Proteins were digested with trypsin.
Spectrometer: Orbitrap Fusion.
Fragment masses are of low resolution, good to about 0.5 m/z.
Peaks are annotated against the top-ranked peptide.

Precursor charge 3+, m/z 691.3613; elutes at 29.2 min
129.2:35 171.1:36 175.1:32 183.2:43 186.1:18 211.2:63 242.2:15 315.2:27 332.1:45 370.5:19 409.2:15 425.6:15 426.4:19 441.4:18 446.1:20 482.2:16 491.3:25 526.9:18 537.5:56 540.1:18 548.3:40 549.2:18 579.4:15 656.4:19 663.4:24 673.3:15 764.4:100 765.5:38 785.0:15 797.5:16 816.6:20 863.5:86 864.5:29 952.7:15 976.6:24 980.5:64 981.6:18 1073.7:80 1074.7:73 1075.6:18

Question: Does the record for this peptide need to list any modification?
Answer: Modified: yes (oxidation on M8).

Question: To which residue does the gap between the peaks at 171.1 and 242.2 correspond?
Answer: Here the gap is 71.1, a match for alanine (A) with its residue mass of 71.0.

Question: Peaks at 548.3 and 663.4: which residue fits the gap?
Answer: The peaks are 115.1 apart, matching aspartate (D) with residue mass 115.0.

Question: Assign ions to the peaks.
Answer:
- 764.4: y(7)
- 863.5: y(8)
- 1073.7: y(10)
- 537.5: y(10) 2+
- 332.1: y(3) or y(6) 2+
- 548.3: y(5)
- 765.5: y(7) isotope
- 171.1: b(2)
- 129.2: y(1)-H2O
- 864.5: y(8) isotope
- 315.2: y(3)-NH3 or a(4)
- 491.3: b(10)-H2O 2+
- 976.6: y(9)
- 663.4: y(6)
- 549.2: y(5) isotope
- 797.5: b(8) or b(16)-H2O 2+
- 579.4: b(6)
- 242.2: b(3)

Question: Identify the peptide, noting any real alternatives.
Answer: IGATVHAM(ox)TTPLVTDSEGKK
P(correct): 99%

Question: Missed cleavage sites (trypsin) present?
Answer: Missed after K19; count 1.

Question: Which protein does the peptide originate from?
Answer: Tyrosine--tRNA ligase (tyrS, A0QYR4), residues 219 to 238.